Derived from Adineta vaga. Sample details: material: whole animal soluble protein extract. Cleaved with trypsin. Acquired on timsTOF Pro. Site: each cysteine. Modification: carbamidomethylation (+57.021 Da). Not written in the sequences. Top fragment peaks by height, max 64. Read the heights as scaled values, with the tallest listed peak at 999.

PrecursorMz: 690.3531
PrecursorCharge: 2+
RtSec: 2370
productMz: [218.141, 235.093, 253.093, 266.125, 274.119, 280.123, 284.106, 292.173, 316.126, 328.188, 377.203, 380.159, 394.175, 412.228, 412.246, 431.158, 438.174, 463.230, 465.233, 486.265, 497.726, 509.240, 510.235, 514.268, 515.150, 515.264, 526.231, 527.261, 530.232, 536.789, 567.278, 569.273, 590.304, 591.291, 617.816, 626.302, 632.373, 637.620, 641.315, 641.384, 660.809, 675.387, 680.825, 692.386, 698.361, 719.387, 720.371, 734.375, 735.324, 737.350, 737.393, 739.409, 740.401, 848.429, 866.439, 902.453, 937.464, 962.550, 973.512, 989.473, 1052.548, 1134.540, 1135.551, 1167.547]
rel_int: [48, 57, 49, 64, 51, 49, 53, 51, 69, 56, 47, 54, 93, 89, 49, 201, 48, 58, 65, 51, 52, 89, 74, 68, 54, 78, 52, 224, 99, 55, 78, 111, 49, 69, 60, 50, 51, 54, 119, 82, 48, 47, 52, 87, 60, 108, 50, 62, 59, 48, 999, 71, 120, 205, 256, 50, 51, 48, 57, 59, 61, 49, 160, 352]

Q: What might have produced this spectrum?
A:
- VIDWEPIDHQK, probability 0.99

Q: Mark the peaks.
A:
y6: 737.393
y9: 1167.547
y7: 866.439
y4: 527.261
y7-H2O: 848.429
int DWE: 431.158
y6-H2O: 719.387
y3: 412.228
y4-NH3: 510.235
int PIDHQ: 591.291
b4: 514.268
int HQ: 266.125
int PIDH: 463.230
b3: 328.188
y6-NH3: 720.371
int DH: 253.093

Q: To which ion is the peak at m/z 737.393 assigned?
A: Peak m/z 737.393 -> y6: the last 6 residues (PIDHQK), charge 1+.

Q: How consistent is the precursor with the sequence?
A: Since the calculated m/z is 690.3513, the error works out to +2.6 ppm.

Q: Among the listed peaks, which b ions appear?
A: b3 and b4.